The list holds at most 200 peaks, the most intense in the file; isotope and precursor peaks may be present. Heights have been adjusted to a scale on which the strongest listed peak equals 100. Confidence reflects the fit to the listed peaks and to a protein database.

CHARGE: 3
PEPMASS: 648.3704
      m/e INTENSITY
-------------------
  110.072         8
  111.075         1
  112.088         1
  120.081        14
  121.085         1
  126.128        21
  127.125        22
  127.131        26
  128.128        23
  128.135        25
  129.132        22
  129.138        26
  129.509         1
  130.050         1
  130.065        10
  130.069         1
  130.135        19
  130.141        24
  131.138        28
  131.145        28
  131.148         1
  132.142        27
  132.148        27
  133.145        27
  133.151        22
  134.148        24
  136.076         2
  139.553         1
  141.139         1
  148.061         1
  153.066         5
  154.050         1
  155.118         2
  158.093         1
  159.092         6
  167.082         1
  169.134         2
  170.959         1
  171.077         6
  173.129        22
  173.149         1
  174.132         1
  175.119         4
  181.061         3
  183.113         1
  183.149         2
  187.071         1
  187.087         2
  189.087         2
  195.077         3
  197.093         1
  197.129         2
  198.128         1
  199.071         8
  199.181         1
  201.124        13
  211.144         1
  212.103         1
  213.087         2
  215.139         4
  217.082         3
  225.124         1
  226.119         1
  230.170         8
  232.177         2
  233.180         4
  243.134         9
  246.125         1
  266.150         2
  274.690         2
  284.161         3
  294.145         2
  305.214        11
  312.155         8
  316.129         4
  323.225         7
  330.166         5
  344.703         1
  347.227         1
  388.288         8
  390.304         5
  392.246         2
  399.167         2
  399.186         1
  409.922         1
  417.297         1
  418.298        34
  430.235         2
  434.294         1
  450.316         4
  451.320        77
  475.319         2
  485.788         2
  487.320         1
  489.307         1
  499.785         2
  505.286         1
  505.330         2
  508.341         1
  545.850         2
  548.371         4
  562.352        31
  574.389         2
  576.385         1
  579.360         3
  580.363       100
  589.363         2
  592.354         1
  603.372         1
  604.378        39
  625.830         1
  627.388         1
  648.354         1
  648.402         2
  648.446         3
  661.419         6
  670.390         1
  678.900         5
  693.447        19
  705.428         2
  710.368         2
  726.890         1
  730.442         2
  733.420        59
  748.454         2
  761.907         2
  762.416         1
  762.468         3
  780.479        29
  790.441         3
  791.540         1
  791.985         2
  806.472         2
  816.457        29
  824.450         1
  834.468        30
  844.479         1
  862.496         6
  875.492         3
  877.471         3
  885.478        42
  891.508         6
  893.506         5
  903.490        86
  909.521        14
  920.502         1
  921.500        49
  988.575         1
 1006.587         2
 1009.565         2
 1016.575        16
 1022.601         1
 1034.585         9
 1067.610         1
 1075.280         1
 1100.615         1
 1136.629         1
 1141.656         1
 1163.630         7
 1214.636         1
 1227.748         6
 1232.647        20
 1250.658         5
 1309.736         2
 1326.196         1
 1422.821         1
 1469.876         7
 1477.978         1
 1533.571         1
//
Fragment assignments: 580.36 y2 | 903.49 b5-H2O | 451.32 y1 | 733.42 b3 | 921.50 b5 | 604.38 b2 | 418.30 b1 | 562.35 y2-H2O | 834.47 b4 | 780.48 y4 | 816.46 b4-H2O | 131.14 reporter | 131.15 reporter | 132.15 reporter | 133.15 reporter | 132.14 reporter | 127.13 reporter | 129.14 reporter | 128.14 reporter | 134.15 reporter | 130.14 reporter | 128.13 reporter | 173.13 int SL-CO | 129.13 reporter | 133.15 reporter | 127.13 reporter | 126.13 reporter | 1232.65 b8-H2O | 693.45 y3 | 130.14 reporter | 1016.58 b6-H2O | 909.52 y5 | 201.12 int SL | 305.21 whole tag | 1034.59 b6 | 243.13 int LE | 312.16 int SLE-H2O | 199.07 int ES-H2O | 1163.63 b7 | 171.08 int TS-H2O | 159.09 immonium W | 891.51 y5-H2O | 1250.66 b8 | 330.17 int SLE | 893.51 a5 | 390.30 a1 | 215.14 int LE-CO | 316.13 int WE | 762.47 y4-H2O | 217.08 int ES | 705.43 a3 | 806.47 a4 | 189.09 int TS | 1006.59 a6 | 131.15 reporter | 434.29 y1-NH3 | 183.11 int SL-H2O | 1022.60 y6 | 576.39 a2 | 347.23 y3++ | 225.12 int LE-H2O | 174.13 int SL-CO isotope
Shortlist: {"[+304.2071]-LWETSLESLEK[+304.2071]": "secure, 99%"}
Mods: a TMTpro tag on the N-terminus and a TMTpro tag on K11
Elemental formula: C76[13C]14H145N15[15N]4O27
Calculated mass: 1942.0908 Da
Explained intensity: 81%
Bonds covered: 10 of 10
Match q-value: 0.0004
From protein: von Willebrand factor A domain-containing protein 8 (VWA8, A0A9F2NQF7)
Order taken from the database: none

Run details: Origin (species): Python bivittatus. Recorded for this sample: material: heart ventricle tissue; mixed: pooled feeding timepoints (TMT multiplex). The protein sample was treated with trypsin for digestion. Spectra were acquired on Q Exactive HF-X. Peaks come from MaxQuant's processed lists, in which most multiply charged fragments are given as 1+.